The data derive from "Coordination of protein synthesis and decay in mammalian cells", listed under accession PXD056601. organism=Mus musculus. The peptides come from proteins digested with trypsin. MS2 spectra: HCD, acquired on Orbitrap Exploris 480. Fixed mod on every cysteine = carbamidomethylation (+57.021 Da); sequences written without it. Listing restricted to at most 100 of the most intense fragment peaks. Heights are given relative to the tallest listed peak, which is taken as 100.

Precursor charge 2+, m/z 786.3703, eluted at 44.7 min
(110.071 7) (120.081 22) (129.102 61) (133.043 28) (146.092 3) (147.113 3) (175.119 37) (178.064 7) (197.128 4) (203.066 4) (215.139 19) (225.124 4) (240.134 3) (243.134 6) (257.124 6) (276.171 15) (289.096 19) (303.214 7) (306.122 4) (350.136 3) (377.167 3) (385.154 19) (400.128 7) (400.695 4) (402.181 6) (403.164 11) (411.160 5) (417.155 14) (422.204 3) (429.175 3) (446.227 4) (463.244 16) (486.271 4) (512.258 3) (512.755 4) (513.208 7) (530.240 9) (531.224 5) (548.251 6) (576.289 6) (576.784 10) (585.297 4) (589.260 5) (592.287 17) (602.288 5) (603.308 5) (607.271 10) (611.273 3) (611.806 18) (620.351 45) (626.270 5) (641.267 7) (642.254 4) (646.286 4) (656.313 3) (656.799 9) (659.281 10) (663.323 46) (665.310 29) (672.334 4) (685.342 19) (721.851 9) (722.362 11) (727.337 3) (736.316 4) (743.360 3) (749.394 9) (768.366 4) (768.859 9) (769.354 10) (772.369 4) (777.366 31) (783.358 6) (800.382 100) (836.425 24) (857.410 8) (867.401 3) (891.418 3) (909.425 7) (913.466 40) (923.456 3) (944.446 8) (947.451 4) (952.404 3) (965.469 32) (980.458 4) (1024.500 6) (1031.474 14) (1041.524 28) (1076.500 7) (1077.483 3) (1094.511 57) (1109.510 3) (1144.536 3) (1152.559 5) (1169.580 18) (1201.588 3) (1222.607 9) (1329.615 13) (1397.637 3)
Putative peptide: ELCQQIHAECKR, probability 99%
Formula: C63H106N22O21S2; Calculated mass: 1570.7344 Da; Precursor mass error: -5.3 ppm; Matched intensity: 56%; Bonds covered: 11 of 11; Protein: ATP-dependent RNA helicase DDX42 (Ddx42, Q810A7); Location: 337-348; Organism: Mus musculus; Precursor neutral mass: 1570.726 Da; Order taken from the database: none
Explained peaks:
* 175.119 = y1
* 303.214 = y2
* 463.244 = y3
* 592.287 = y4
* 663.323 = y5
* 800.382 = y6
* 400.695 = y6^2+
* 913.466 = y7
* 1041.524 = y8
* 1169.580 = y9
* 585.297 = y9^2+
* 1329.615 = y10
* 665.310 = y10^2+
* 721.851 = y11^2+
* 243.134 = b2
* 403.164 = b3
* 531.224 = b4
* 659.281 = b5
* 772.369 = b6
* 909.425 = b7
* 980.458 = b8
* 1109.510 = b9
* 1397.637 = b11
* 783.358 = y6-17
* 1024.500 = y8-17
* 512.258 = y8-18^2+
* 512.755 = y8-17^2+
* 1152.559 = y9-17
* 576.289 = y9-18^2+
* 576.784 = y9-17^2+
* 656.799 = y10-17^2+
* 225.124 = b2-18
* 385.154 = b3-18
* 513.208 = b4-18
* 641.267 = b5-18
* 642.254 = b5-17
* 891.418 = b7-18
* 626.270 = b10-18^2+
* 215.139 = a2
* 777.366 = precursor-18^2+
* 257.124 = int QQ
* 289.096 = int CQ
* 402.181 = int LCQ
* 417.155 = int CQQ
* 530.240 = int LCQQ
* 110.071 = H immonium
* 133.043 = C(cam) immonium